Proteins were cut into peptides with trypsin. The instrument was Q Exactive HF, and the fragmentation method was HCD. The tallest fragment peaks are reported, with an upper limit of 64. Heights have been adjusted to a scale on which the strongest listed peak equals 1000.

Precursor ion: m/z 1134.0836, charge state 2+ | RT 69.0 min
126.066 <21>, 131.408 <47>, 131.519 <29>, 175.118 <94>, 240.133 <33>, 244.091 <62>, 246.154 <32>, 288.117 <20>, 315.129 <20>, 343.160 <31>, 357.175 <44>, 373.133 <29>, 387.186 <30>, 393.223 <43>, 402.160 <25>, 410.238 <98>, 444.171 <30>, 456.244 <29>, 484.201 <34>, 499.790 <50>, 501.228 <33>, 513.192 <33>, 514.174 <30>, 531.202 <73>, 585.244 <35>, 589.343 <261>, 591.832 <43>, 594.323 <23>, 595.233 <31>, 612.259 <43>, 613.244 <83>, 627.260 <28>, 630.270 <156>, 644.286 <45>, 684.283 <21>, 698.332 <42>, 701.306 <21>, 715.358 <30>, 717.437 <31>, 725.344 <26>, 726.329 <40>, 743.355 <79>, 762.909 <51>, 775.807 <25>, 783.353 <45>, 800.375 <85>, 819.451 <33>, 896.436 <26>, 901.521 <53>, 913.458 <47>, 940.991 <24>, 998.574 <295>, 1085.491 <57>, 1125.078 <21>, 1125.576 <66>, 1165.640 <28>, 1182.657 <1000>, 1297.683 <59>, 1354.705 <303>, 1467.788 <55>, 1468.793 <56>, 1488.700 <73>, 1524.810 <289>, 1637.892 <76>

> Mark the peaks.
[(175.118, "y1"), (246.154, "y2"), (393.223, "y3"), (589.343, "y5"), (717.437, "y6"), (901.521, "y8"), (998.574, "y9"), (1182.657, "y11"), (591.832, "y11 2+"), (1297.683, "y12"), (1354.705, "y13"), (1467.788, "y14"), (1524.810, "y15"), (762.909, "y15 2+"), (1637.892, "y16"), (819.451, "y16 2+"), (940.991, "y18 2+"), (387.186, "b4"), (501.228, "b5"), (630.270, "b6"), (743.355, "b7"), (800.375, "b8"), (913.458, "b9"), (1165.640, "y11-NH3"), (240.133, "b3-H2O"), (484.201, "b5-NH3"), (612.259, "b6-H2O"), (613.244, "b6-NH3"), (725.344, "b7-H2O"), (726.329, "b7-NH3"), (783.353, "b8-NH3"), (896.436, "b9-NH3"), (715.358, "a7"), (1125.078, "p-H2O 2+"), (1125.576, "p-NH3 2+"), (244.091, "EN internal"), (288.117, "SAE internal"), (315.129, "AEN internal"), (343.160, "GIGD internal"), (357.175, "NEI internal"), (373.133, "ENE internal"), (402.160, "SAEN internal"), (410.238, "PPSK internal"), (444.171, "AENE internal"), (594.323, "PSPPSK internal"), (1468.793, "y14 M+1")]

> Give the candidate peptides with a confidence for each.
VSAENEIGIGDPSPPSKPVFAR (prob. 99%)

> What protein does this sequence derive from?
Titin (Ttn, A2ASS6), residues 18875 to 18896.

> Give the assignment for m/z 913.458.
The peak at m/z 913.458 is assigned to b9, which represents the first 9 residues (VSAENEIGI), charge 1+.